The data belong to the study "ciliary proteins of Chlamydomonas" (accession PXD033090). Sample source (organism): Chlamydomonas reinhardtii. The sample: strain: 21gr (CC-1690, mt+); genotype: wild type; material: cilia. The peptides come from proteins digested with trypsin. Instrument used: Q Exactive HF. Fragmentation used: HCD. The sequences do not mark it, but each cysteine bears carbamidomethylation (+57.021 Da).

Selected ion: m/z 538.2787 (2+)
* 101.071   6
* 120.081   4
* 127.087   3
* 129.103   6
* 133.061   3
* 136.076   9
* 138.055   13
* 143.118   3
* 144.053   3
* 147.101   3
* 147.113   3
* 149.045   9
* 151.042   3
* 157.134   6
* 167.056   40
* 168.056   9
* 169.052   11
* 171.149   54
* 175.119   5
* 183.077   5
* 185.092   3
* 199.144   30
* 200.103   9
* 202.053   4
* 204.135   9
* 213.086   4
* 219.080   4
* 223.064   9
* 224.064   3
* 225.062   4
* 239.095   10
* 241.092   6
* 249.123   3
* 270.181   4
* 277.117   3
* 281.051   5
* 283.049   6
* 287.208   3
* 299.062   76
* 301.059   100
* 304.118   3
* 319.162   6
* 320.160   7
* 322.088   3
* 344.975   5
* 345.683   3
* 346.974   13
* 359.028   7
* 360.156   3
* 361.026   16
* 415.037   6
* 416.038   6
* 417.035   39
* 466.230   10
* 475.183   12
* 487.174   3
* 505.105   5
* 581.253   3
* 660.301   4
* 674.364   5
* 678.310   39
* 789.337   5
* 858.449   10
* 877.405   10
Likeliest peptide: VVAQPDFDGK (90%)
Molecular formula: C48H74N12O16; Theoretical neutral mass: 1074.5346 Da; Precursor error: +7.7 ppm; Matched intensity: 29%; Bond coverage: 8 of 9; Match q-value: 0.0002; Source protein: Nephrocystin 3-like N-terminal domain-containing protein (CHLRE_01g039500v5, A0A2K3E799); Location: 431-440; Organism: Chlamydomonas reinhardtii; Neutral mass: 1074.543 Da; Stretches of unproven order: none
Fragment annotation:
101.07: imm(Q)
120.08: imm(F)
129.10: y1-H2O
147.11: y1
171.15: a2
199.14: b2
204.14: y2
270.18: b3
319.16: y3
360.16: int. PDF
466.23: y4
475.18: int. PDFD
581.25: y5
660.30: y6-H2O
678.31: y6
789.34: y7-NH3
877.41: y8